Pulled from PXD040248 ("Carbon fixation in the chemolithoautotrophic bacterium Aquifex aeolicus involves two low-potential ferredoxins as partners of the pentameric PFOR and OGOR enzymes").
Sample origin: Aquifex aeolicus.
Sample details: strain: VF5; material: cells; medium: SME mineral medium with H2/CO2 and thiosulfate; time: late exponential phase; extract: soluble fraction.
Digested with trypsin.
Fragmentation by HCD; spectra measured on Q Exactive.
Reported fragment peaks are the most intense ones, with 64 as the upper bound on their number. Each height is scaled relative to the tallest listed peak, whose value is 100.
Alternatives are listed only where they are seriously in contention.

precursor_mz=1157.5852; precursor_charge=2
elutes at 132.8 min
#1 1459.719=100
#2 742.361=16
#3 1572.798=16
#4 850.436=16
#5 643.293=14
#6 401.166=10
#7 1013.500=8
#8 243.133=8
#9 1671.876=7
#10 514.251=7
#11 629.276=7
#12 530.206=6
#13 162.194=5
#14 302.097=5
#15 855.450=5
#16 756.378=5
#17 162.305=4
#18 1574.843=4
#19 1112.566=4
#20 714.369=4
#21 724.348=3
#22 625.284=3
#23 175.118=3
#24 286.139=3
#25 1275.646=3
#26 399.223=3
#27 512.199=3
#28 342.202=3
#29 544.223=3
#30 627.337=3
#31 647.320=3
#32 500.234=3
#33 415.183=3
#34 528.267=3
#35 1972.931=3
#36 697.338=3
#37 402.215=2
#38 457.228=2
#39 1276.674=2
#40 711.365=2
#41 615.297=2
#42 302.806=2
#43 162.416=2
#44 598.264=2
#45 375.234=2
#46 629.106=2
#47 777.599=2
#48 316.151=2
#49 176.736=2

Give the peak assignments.
175.118 is y1, 375.234 is y3, 850.436 is y7, 1013.500 is y8, 1112.566 is y9, 1275.646 is y10, 1459.719 is y12, 1572.798 is y13, 1671.876 is y14, 1972.931 is y17, 243.133 is b2, 342.202 is b3, 457.228 is b4, 514.251 is b5, 643.293 is b6, 742.361 is b7, 855.450 is b8, 625.284 is b6-H2O, 724.348 is b7-H2O, 615.297 is a6, 714.369 is a7, 286.139 is internal-GEV, 302.097 is internal-DGE, 399.223 is internal-GEVI, 401.166 is internal-EVDG

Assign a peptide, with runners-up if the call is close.
IEVDGEVIPSYVYPYSQSIR
Conf.: 0.99

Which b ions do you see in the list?
b2, b3, b4, b5, b6, b7 and b8.